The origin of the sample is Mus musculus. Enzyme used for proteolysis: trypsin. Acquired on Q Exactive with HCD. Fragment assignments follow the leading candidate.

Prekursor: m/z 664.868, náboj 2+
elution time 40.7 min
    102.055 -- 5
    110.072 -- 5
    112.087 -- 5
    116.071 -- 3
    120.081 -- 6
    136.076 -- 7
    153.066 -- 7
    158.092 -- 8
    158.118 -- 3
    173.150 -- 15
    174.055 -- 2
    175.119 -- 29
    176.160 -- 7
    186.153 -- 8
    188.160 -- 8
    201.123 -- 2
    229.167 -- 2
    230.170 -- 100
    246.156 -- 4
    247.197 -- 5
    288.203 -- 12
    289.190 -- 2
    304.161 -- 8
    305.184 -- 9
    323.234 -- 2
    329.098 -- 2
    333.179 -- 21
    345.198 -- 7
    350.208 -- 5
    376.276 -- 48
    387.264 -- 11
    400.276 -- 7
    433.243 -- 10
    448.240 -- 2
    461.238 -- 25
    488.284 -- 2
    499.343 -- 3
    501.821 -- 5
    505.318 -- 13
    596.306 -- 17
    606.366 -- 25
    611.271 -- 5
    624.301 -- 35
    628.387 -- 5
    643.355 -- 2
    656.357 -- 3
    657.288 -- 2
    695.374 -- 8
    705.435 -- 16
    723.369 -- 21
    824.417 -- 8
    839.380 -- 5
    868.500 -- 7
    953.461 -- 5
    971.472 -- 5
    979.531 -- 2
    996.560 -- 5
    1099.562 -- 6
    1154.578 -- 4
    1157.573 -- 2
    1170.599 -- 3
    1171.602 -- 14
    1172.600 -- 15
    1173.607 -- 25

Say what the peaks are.
y1 376.276
y2 505.318
y3 606.366
y4 705.435
y5 868.500
y6 996.560
b1 333.179
b2 461.238
b3 624.301
b4 723.369
b5 824.417
b6 953.461
y6-NH3 979.531
a1 305.184
a2 433.243
a3 596.306
a4 695.374
precursor-NH3++ 656.357
internal VT 201.123
imm(E) 102.055
imm(Y) 136.076
cleaved tag 230.170

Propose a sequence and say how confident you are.
(tmt)-CQYVTEK(tmt) (almost certain, 99%)

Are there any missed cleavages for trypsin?
No, none.